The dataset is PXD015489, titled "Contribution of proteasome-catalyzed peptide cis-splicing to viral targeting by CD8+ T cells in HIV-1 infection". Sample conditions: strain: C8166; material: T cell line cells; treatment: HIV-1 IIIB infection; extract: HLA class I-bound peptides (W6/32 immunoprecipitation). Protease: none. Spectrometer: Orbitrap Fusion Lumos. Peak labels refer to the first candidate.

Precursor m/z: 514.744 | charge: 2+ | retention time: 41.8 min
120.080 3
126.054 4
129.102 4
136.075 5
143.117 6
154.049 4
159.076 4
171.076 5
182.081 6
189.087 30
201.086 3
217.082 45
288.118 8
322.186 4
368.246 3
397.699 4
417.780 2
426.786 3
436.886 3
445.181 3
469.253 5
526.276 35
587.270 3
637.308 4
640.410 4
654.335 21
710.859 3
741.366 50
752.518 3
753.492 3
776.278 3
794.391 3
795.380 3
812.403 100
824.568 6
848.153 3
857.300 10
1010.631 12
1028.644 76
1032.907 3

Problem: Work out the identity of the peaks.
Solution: 120.080 [immonium F], 159.076 [int AS], 189.087 [a_2], 201.086 [int EA], 217.082 [b_2], 288.118 [b_3], 322.186 [y_2], 397.699 [y_7-H2O++], 469.253 [y_3], 526.276 [y_4], 637.308 [y_5-NH3], 654.335 [y_5], 741.366 [y_6], 794.391 [y_7-H2O], 795.380 [y_7-NH3], 812.403 [y_7]

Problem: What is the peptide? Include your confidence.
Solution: SEASQGFRF
Match probability: 99%